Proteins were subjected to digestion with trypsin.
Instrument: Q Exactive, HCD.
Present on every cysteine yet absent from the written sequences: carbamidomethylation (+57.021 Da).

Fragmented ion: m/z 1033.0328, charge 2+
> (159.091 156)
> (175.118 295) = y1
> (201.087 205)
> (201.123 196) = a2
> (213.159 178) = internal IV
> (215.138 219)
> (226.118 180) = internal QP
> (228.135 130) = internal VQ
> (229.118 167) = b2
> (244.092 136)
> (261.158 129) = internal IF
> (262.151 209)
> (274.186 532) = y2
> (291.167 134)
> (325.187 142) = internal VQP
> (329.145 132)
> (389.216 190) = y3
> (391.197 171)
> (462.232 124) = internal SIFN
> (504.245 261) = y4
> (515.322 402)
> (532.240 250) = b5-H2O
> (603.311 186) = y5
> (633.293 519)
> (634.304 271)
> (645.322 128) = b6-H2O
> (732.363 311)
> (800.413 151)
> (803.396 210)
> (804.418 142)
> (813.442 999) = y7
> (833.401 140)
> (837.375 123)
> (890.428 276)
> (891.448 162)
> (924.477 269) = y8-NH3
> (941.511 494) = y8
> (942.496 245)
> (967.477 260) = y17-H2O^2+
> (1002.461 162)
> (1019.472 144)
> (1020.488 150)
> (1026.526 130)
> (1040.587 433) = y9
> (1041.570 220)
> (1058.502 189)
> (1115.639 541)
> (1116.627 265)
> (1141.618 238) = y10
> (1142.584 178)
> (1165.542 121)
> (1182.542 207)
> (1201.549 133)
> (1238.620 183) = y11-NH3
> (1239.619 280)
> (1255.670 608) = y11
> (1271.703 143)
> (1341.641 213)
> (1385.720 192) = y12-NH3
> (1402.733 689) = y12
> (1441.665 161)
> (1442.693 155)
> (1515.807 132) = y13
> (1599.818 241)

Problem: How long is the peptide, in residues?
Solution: Peptide length = 18 residues.

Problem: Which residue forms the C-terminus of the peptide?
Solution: R, arginine.

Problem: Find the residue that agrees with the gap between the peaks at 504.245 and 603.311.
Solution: The interval measures 99.066 and matches valine (V), residue mass 99.068.

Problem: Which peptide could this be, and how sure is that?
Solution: IDFSSIFNTVQPIVDDVR
Estimated probability: 99%